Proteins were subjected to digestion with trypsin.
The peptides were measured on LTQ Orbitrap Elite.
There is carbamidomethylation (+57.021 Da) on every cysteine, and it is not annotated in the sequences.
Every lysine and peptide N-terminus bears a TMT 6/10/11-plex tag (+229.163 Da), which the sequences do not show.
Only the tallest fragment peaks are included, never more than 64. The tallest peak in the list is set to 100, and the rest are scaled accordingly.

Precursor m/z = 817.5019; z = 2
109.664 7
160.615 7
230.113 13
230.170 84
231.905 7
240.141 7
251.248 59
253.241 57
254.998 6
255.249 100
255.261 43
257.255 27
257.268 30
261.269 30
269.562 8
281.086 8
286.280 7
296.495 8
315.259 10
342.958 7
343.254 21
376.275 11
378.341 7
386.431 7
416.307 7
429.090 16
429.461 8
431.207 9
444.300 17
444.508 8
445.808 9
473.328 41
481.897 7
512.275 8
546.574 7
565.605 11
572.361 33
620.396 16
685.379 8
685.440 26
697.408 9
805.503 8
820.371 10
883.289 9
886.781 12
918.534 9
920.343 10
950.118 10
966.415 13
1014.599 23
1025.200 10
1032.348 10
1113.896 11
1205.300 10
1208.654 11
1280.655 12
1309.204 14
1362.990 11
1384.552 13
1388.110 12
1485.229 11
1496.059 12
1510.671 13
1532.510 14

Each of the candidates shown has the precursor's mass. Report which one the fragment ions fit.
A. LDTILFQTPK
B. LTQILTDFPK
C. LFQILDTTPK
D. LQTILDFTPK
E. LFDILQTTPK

Candidate B, LTQILTDFPK.

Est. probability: 99%
Ions assigned:
376.28	y1
473.33	y2
620.40	y3
343.25	b1
444.30	b2
572.36	b3
685.44	b4
1014.60	b7
315.26	a1
416.31	a2
230.17	intact tag